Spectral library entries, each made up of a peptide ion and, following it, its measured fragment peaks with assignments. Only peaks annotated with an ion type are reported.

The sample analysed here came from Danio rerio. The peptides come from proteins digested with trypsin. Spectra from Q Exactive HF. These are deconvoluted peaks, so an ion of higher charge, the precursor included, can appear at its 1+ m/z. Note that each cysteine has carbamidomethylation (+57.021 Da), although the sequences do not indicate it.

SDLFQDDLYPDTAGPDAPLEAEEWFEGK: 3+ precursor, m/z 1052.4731
2058.929 ... 26 y19
2040.916 ... 6 y19-H2O
1674.765 ... 23 y15
1617.745 ... 24 y14
1405.668 ... 18 y12
1334.627 ... 100 y11
1237.574 ... 7 y10
1124.492 ... 17 y9
1106.478 ... 3 y9-H2O
1097.482 ... 15 b9
1079.465 ... 7 b9-H2O
995.449 ... 19 y8
934.420 ... 10 b8
924.413 ... 11 y7
916.405 ... 6 b8-H2O
821.328 ... 4 b7
803.323 ... 6 b7-H2O
795.369 ... 9 y6
669.312 ... 3 int. PLEAEE
666.325 ... 10 y5
591.278 ... 4 b5
480.246 ... 11 y4
463.220 ... 3 b4
442.195 ... 4 int. PDTAG
385.172 ... 4 int. PDTA
344.145 ... 3 int. DDL
341.147 ... 6 int. AGPD
340.187 ... 3 int. PLE
333.178 ... 5 y3
316.151 ... 9 b3
315.169 ... 3 y3-H2O
314.134 ... 5 int. PDT
296.124 ... 6 int. PDT-H2O
284.124 ... 5 int. PDA
276.136 ... 3 int. FQ
270.109 ... 8 int. GPD
ID confidence: 99%

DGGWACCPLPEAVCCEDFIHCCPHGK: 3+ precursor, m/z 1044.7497
2486.049 ... 12 y20
2469.015 ... 6 y20-NH3
2325.994 ... 61 y19
2115.856 ... 100 y17
2097.835 ... 5 y17-H2O
1889.763 ... 6 y15
1719.663 ... 3 y13
1323.546 ... 3 y21^2
1270.561 ... 3 y10
1155.523 ... 14 y9
1114.975 ... 4 y18^2
1008.461 ... 7 y8
945.390 ... 3 y15^2
895.365 ... 20 y7
807.262 ... 6 b7
779.267 ... 2 a7
758.307 ... 7 y6
647.224 ... 7 b6
629.218 ... 2 b6-H2O
619.234 ... 2 a6
598.279 ... 6 y5
531.209 ... 3 int. CCPL
508.280 ... 2 int. PLPEA
487.196 ... 15 b5
469.186 ... 3 b5-H2O
459.198 ... 5 a5
438.249 ... 6 y4
437.244 ... 2 int. PLPE
416.159 ... 9 b4
397.212 ... 3 int. PEAV
392.108 ... 3 int. ACC
388.162 ... 9 a4
371.175 ... 10 int. CPL
321.070 ... 4 int. CC
301.132 ... 2 int. GGW
298.140 ... 5 int. PEA
244.110 ... 2 int. GW
232.077 ... 2 int. AC
227.104 ... 3 int. PE
ID confidence: 99%

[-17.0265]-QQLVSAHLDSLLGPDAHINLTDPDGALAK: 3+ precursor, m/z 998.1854
2992.524 ... 100 parent
2662.290 ... 12 b26
2322.179 ... 49 b22
2246.177 ... 6 y22
2133.074 ... 8 y21
2106.073 ... 6 b20
1765.891 ... 27 b17
1737.882 ... 8 a17
1704.843 ... 16 y17
1629.818 ... 7 y16-H2O
1557.779 ... 7 b15
1345.702 ... 11 b13
1288.696 ... 28 b12
1227.631 ... 32 y24^2
1175.587 ... 16 b11
1157.579 ... 9 b11-H2O
1114.577 ... 35 y11
1062.517 ... 10 b10
1000.528 ... 5 y10
975.486 ... 12 b9
887.445 ... 11 y9
860.462 ... 10 b8
747.379 ... 18 b7
671.374 ... 67 y7
459.294 ... 19 y5
452.250 ... 7 b4
353.183 ... 23 b3
331.234 ... 8 y3
270.109 ... 6 int. GPD
218.150 ... 9 y2
ID confidence: 99%